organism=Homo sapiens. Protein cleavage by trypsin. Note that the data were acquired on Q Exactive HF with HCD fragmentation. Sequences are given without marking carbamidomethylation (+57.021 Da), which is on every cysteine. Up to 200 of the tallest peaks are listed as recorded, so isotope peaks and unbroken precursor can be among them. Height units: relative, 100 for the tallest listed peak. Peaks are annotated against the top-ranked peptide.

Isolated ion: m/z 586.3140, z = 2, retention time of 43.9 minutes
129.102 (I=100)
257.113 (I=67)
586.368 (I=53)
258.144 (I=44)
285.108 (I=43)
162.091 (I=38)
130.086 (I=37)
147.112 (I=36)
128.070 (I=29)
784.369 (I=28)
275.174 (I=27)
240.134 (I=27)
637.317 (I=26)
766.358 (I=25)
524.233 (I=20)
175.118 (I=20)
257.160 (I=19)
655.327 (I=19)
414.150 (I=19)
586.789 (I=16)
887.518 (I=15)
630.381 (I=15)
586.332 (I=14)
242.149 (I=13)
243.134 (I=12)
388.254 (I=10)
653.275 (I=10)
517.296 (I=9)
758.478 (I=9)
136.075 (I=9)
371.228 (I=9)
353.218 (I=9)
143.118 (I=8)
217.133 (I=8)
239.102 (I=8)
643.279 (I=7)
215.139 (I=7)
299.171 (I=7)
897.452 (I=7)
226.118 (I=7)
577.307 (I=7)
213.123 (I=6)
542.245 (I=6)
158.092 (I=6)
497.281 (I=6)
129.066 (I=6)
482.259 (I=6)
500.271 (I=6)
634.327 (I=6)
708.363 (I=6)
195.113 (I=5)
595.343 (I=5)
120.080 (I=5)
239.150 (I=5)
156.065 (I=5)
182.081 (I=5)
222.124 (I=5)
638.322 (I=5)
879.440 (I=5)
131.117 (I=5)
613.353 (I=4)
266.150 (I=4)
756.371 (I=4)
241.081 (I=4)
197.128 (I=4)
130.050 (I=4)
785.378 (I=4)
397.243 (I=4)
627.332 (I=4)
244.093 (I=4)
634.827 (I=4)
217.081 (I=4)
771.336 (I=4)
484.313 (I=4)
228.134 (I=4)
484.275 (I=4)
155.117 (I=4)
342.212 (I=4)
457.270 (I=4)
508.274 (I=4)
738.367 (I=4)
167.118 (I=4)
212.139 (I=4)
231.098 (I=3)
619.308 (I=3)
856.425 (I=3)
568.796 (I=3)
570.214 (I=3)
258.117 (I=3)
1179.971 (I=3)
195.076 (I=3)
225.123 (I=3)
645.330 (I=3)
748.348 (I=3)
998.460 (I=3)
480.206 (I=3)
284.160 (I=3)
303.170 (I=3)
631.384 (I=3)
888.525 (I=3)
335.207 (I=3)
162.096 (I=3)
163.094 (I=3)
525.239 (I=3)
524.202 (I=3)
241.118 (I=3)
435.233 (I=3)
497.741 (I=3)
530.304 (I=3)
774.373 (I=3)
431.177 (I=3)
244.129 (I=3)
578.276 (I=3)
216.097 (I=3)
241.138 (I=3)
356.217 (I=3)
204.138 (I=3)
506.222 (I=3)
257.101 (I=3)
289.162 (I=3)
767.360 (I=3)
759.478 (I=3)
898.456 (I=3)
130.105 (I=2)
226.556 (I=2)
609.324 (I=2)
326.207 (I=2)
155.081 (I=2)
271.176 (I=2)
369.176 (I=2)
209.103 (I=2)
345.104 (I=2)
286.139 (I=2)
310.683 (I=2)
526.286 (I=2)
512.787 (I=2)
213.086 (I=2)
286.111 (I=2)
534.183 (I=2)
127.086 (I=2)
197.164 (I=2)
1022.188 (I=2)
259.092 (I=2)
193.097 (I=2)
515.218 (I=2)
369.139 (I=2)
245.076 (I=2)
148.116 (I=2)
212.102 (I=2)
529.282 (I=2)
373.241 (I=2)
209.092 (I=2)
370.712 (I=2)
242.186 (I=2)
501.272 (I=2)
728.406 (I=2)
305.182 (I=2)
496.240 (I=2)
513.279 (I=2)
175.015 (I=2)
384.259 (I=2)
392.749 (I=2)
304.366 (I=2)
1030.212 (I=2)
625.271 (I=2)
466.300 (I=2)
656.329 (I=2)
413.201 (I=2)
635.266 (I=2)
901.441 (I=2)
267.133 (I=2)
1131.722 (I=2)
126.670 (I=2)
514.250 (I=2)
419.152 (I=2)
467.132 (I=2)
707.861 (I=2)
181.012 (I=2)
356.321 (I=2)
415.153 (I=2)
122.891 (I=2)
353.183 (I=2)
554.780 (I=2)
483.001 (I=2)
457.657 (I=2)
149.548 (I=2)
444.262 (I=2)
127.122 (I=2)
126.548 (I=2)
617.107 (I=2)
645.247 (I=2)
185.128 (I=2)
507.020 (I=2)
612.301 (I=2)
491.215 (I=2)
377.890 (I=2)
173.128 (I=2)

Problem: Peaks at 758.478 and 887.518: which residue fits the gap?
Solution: Gap: 129.040 | Match: glutamate (E) | Residue mass: 129.043

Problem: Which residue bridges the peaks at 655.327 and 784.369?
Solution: The interval measures 129.042 and matches glutamate (E), residue mass 129.043.

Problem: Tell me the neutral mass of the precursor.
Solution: 1170.613 Da = 2 × (m/z − 1.00728).

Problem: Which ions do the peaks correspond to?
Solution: y1+ = 147.112 | y3+ = 388.254 | y4+ = 517.296 | y5+ = 630.381 | y6+ = 758.478 | y7+ = 887.518 | y7++ = 444.262 | b1+ = 156.065 | b2+ = 285.108 | b3+ = 414.150 | b4+ = 542.245 | b5+ = 655.327 | b6+ = 784.369 | b7+ = 897.452 | y1-H2O+ = 129.102 | y1-NH3+ = 130.086 | y2-H2O+ = 257.160 | y2-NH3+ = 258.144 | y3-NH3+ = 371.228 | y4-NH3+ = 500.271 | y5-NH3+ = 613.353 | b4-H2O+ = 524.233 | b5-H2O+ = 637.317 | b6-H2O+ = 766.358 | b7-H2O+ = 879.440 | a1+ = 128.070 | a2+ = 257.113 | a4+ = 514.250 | a5+ = 627.332 | a6+ = 756.371 | precursor-H2O++ = 577.307 | internal-LE-CO = 215.139 | internal-LE-H2O = 225.123 | internal-EE-CO = 231.098 | internal-EE-H2O = 241.081 | internal-LQ = 242.149 | internal-KL = 242.186 | internal-LE = 243.134 | internal-EE = 259.092 | internal-LEL = 356.217 | internal-LELQ = 484.275 | internal-KLEL = 484.313 | y1-H2O+ isotope = 130.105 | y1+ isotope = 148.116 | a2+ isotope = 258.117 | b2+ isotope = 286.111 | b3+ isotope = 415.153 | y4-NH3+ isotope = 501.272 | b4-H2O+ isotope = 525.239 | y5+ isotope = 631.384 | b5-H2O+ isotope = 638.322 | b5+ isotope = 656.329 | y6+ isotope = 759.478 | b6-H2O+ isotope = 767.360 | b6+ isotope = 785.378 | y7+ isotope = 888.525 | b7+ isotope = 898.456

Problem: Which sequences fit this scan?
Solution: [Delta:H(2)C(2)]-EEEKLELQK - good, 90%

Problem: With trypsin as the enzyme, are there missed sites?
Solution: Yes; the enzyme missed 1, after K4.

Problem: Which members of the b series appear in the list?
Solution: b1, b2, b3, b4, b5, b6 and b7.

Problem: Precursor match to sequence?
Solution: Theoretical m/z 586.3139; mass error +0.2 ppm.

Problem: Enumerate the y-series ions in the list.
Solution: y1, y3, y4, y5, y6 and y7.